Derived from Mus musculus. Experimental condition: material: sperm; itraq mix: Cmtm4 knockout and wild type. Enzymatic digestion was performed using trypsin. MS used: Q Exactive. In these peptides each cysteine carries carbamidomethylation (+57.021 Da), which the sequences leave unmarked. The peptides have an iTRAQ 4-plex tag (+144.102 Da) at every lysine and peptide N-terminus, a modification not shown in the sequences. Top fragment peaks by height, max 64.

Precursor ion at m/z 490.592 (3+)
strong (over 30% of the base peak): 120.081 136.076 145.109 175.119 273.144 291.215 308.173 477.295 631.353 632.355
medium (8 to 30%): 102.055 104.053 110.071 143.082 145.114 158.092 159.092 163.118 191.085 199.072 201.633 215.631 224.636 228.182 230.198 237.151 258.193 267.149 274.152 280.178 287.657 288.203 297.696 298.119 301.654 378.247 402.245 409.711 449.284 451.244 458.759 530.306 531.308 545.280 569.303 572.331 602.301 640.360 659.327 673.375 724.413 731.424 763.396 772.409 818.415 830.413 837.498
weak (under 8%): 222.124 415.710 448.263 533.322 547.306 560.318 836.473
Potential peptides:
* REN[Deamidated]GVEYWK - confident
Modified residues: deamidation on N3
Backbone bonds with an ion: 6 of 8
Taxon: Mus musculus
Assignments: 291.215 y1, 273.144 b3^2, 145.109 intact tag, 136.076 imm Y, 477.295 y2, 301.654 b4^2, 545.280 b3, 159.092 imm W, 640.360 y3, 215.631 b2^2, 602.301 b4, 102.055 imm E, 830.413 b6, 415.710 b6^2